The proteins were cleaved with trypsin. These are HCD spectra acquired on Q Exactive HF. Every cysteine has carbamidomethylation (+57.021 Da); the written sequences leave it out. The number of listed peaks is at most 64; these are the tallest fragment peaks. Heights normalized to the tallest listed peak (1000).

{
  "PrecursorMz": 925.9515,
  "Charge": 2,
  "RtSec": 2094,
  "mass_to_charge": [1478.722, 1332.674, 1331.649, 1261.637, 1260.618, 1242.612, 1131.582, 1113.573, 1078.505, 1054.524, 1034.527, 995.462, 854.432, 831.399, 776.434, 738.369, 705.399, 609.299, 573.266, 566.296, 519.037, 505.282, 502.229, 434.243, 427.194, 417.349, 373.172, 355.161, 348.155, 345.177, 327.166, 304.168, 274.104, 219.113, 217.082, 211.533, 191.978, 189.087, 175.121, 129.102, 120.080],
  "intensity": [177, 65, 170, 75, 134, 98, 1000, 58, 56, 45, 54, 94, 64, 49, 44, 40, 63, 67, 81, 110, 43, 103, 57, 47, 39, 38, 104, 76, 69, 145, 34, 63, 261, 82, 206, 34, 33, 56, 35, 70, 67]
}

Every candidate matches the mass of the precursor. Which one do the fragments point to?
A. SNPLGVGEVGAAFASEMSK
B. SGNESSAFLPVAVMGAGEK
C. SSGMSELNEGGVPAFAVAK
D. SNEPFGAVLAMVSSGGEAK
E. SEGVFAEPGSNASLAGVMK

Candidate E, SEGVFAEPGSNASLAGVMK.

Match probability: 99%
Peak annotations: 434.243 [y4] | 505.282 [y5] | 705.399 [y7] | 776.434 [y8] | 1034.527 [y11] | 1131.582 [y12] | 566.296 [y12 2+] | 1260.618 [y13] | 1331.649 [y14] | 1478.722 [y15] | 217.082 [b2] | 274.104 [b3] | 373.172 [b4] | 129.102 [y1-H2O] | 1113.573 [y12-H2O] | 1242.612 [y13-H2O] | 355.161 [b4-H2O] | 502.229 [b5-H2O] | 573.266 [b6-H2O] | 189.087 [a2] | 345.177 [a4] | 219.113 [internal FA] | 304.168 [internal GVF] | 348.155 [internal FAE] | 427.194 [internal PGSNA] | 120.080 [immonium F]